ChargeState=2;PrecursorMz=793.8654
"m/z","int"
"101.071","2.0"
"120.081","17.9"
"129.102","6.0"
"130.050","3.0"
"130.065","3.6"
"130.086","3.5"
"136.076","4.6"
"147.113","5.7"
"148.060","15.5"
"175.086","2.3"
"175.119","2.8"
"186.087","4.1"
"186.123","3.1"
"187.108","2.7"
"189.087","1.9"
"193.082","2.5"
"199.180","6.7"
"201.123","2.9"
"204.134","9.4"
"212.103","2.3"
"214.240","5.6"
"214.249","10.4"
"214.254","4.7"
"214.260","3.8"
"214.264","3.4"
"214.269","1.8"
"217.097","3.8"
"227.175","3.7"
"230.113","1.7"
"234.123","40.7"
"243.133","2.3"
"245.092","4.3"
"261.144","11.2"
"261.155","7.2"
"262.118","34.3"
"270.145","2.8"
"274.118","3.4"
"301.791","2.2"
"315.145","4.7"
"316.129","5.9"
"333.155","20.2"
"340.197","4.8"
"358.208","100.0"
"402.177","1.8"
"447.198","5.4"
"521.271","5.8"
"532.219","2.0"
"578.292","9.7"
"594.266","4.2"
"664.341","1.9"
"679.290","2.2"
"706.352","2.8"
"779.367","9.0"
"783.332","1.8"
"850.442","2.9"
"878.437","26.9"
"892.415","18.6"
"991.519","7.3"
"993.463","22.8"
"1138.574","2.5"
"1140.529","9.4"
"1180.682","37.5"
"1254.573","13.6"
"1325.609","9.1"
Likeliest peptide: NFANFTGEQGYPGGK - almost certain
Modified residues: none
Formula: C71H99N19O23
Monoisotopic mass: 1585.7161 Da
Mass error: +0.1 ppm
Share of listed intensity explained: 66%
Bonds covered: 12 of 14
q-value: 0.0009
Specificity: one end was not made by the enzyme
Interpreted peaks: 147.11 -> y1; 204.13 -> y2; 261.16 -> y3; 358.21 -> y4; 521.27 -> y5; 578.29 -> y6; 706.35 -> y7; 892.42 -> y9; 993.46 -> y10; 1140.53 -> y11; 1254.57 -> y12; 1325.61 -> y13; 262.12 -> b2; 333.16 -> b3; 447.20 -> b4; 594.27 -> b5; 129.10 -> y1-H2O; 130.09 -> y1-NH3; 186.12 -> y2-H2O; 187.11 -> y2-NH3; 340.20 -> y4-H2O; 245.09 -> b2-NH3; 315.15 -> b3-H2O; 316.13 -> b3-NH3; 234.12 -> a2; 186.09 -> internal AN; 212.10 -> internal PGG; 101.07 -> immonium Q; 120.08 -> immonium F; 136.08 -> immonium Y

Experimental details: The analysed material came from Nicotiana benthamiana. Formaldehyde-fixed leaves; FANS then FAPS of CoilinA-GFP particles, ultracentrifugation; or TurboID biotin labelling with streptavidin enrichment. SDS-PAGE in-gel digestion, C18 StageTips; nanoLC-MS/MS on Exploris 480 (top20 HCD) or Q Exactive HF (top7). Sample details: material: leaf; extract: streptavidin-enriched biotinylated proteins; treatment: biotin labelling; method: Q Exactive HF, top7; pooled peak list. The proteins underwent trypsin digestion. Fragment peaks have been charge-reduced to 1+ wherever their charge could be determined.